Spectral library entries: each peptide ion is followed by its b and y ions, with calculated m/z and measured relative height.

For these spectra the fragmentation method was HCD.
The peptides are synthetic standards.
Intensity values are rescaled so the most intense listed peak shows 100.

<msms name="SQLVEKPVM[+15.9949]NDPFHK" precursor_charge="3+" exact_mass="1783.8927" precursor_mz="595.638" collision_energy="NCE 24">
<data>
  <ion mz="147.113" intensity="1.2" ann="y1+"/>
  <ion mz="216.098" intensity="59.6" ann="b2+"/>
  <ion mz="264.650" intensity="0.9" ann="y4++"/>
  <ion mz="284.172" intensity="1.1" ann="y2+"/>
  <ion mz="329.182" intensity="18.3" ann="b3+"/>
  <ion mz="379.185" intensity="0.2" ann="y6++"/>
  <ion mz="428.250" intensity="3.4" ann="b4+"/>
  <ion mz="431.240" intensity="0.2" ann="y3+"/>
  <ion mz="452.703" intensity="0.5" ann="y7++"/>
  <ion mz="528.293" intensity="13.4" ann="y4+"/>
  <ion mz="550.763" intensity="2.7" ann="y9++"/>
  <ion mz="557.293" intensity="1.1" ann="b5+"/>
  <ion mz="614.811" intensity="5.7" ann="y10++"/>
  <ion mz="629.311" intensity="1.2" ann="b11++"/>
  <ion mz="643.320" intensity="0.5" ann="y5+"/>
  <ion mz="679.332" intensity="20.0" ann="y11++"/>
  <ion mz="685.388" intensity="0.2" ann="b6+"/>
  <ion mz="728.866" intensity="53.1" ann="y12++"/>
  <ion mz="757.363" intensity="2.0" ann="y6+"/>
  <ion mz="785.408" intensity="100.0" ann="y13++"/>
  <ion mz="819.901" intensity="1.0" ann="b14++"/>
  <ion mz="881.509" intensity="0.5" ann="b8+"/>
  <ion mz="904.398" intensity="0.7" ann="y7+"/>
  <ion mz="1003.467" intensity="0.2" ann="y8+"/>
  <ion mz="1028.544" intensity="0.2" ann="b9+"/>
  <ion mz="1100.519" intensity="3.9" ann="y9+"/>
  <ion mz="1228.614" intensity="0.2" ann="y10+"/>
</data>
</msms>

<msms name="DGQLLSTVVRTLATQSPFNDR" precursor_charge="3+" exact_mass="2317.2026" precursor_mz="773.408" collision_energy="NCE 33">
<data>
  <ion mz="173.056" intensity="11.0" ann="b2+"/>
  <ion mz="175.119" intensity="15.6" ann="y1+"/>
  <ion mz="290.146" intensity="1.7" ann="y2+"/>
  <ion mz="301.114" intensity="54.9" ann="b3+"/>
  <ion mz="324.659" intensity="3.0" ann="y5++"/>
  <ion mz="404.189" intensity="2.0" ann="y3+"/>
  <ion mz="414.198" intensity="19.7" ann="b4+"/>
  <ion mz="527.282" intensity="4.6" ann="b5+"/>
  <ion mz="551.257" intensity="1.5" ann="y4+"/>
  <ion mz="614.314" intensity="2.5" ann="b6+"/>
  <ion mz="648.310" intensity="17.1" ann="y5+"/>
  <ion mz="703.363" intensity="5.5" ann="y12++"/>
  <ion mz="735.342" intensity="17.1" ann="y6+"/>
  <ion mz="752.897" intensity="7.9" ann="y13++"/>
  <ion mz="802.431" intensity="10.4" ann="y14++"/>
  <ion mz="852.955" intensity="23.9" ann="y15++"/>
  <ion mz="863.401" intensity="5.7" ann="y7+"/>
  <ion mz="896.471" intensity="100.0" ann="y16++"/>
  <ion mz="953.013" intensity="68.1" ann="y17++"/>
  <ion mz="964.448" intensity="9.3" ann="y8+"/>
  <ion mz="1009.555" intensity="38.6" ann="y18++"/>
  <ion mz="1015.039" intensity="1.4" ann="b19++"/>
  <ion mz="1035.485" intensity="14.5" ann="y9+"/>
  <ion mz="1069.600" intensity="1.3" ann="b10+"/>
  <ion mz="1148.569" intensity="2.6" ann="y10+"/>
  <ion mz="1170.648" intensity="2.9" ann="b11+"/>
  <ion mz="1249.617" intensity="3.4" ann="y11+"/>
  <ion mz="1283.732" intensity="2.7" ann="b12+"/>
  <ion mz="1354.769" intensity="1.8" ann="b13+"/>
</data>
</msms>

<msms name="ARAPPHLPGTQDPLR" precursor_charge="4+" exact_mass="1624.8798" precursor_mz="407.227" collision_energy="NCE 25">
<data>
  <ion mz="175.119" intensity="17.7" ann="y1+"/>
  <ion mz="193.132" intensity="25.5" ann="y3++"/>
  <ion mz="288.203" intensity="9.2" ann="y2+"/>
  <ion mz="299.183" intensity="4.3" ann="b3+"/>
  <ion mz="314.674" intensity="1.9" ann="y5++"/>
  <ion mz="315.677" intensity="18.6" ann="b6++"/>
  <ion mz="372.219" intensity="29.8" ann="b7++"/>
  <ion mz="376.209" intensity="2.0" ann="b11+++"/>
  <ion mz="385.256" intensity="100.0" ann="y3+"/>
  <ion mz="393.709" intensity="2.6" ann="y7++"/>
  <ion mz="410.891" intensity="2.1" ann="y11+++"/>
  <ion mz="420.746" intensity="4.9" ann="b8++"/>
  <ion mz="442.235" intensity="2.1" ann="y8++"/>
  <ion mz="443.242" intensity="8.3" ann="y12+++"/>
  <ion mz="449.256" intensity="32.7" ann="b9++"/>
  <ion mz="466.921" intensity="20.4" ann="y13+++"/>
  <ion mz="499.780" intensity="24.6" ann="b10++"/>
  <ion mz="500.283" intensity="52.1" ann="y4+"/>
  <ion mz="563.809" intensity="11.3" ann="b11++"/>
  <ion mz="615.833" intensity="7.5" ann="y11++"/>
  <ion mz="621.323" intensity="7.4" ann="b12++"/>
  <ion mz="630.347" intensity="10.2" ann="b6+"/>
  <ion mz="664.359" intensity="10.8" ann="y12++"/>
  <ion mz="743.431" intensity="25.3" ann="b7+"/>
</data>
</msms>